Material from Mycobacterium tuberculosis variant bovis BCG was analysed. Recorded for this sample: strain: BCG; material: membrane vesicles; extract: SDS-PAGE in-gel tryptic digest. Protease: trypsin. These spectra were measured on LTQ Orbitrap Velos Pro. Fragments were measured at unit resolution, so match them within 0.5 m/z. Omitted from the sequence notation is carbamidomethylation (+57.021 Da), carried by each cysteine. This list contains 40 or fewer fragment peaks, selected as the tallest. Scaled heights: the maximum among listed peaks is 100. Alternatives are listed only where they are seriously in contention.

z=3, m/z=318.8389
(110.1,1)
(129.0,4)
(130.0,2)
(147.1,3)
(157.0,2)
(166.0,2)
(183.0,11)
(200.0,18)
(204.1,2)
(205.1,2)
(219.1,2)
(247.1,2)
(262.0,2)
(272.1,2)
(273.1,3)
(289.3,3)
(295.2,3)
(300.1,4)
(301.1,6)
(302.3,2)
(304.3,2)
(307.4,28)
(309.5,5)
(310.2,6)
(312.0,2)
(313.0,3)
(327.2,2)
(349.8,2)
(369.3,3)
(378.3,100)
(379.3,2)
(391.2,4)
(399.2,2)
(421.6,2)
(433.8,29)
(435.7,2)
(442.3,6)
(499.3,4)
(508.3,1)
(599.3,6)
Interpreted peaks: y7^2 = 378.3, b2 = 200.0, b2-17 = 183.0, y8^2 = 442.3, y5 = 599.3, y5^2 = 300.1, y1 = 147.1, y2 = 262.0
Match: AQGVSIHDK
Confidence: 0.99
Next best: none
Monoisotopic mass: 953.4930 Da; Error: +1.9 ppm; Protein match: DNA-directed RNA polymerase subunit beta' (rpoC, P9WGY7); Protein's organism: Mycobacterium tuberculosis; Order not shown by the fragments: G3-V4, S5-H7